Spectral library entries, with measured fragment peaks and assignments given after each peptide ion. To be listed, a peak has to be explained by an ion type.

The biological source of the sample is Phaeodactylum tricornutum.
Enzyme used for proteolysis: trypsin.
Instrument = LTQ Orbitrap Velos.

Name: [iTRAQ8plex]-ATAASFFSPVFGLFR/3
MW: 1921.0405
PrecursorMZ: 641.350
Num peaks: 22
169.134 6 int PV-CO
175.119 6 y(1)
197.129 6 int PV
235.107 8 int SF
376.246 6 b(1)
418.242 51 y(7)++
461.762 14 y(8)++
492.293 14 y(4)
548.331 13 b(3)
619.368 18 b(4)
635.349 24 p-H2O+++
639.360 29 y(5)
688.390 33 b(5)-H2O
706.401 37 b(5)
738.431 12 y(6)
835.480 100 y(7)
853.468 57 b(6)
922.514 58 y(8)
1000.539 17 b(7)
1051.573 6 y(9)-H2O
1069.577 40 y(9)
1087.568 17 b(8)
Probability correct: 0.99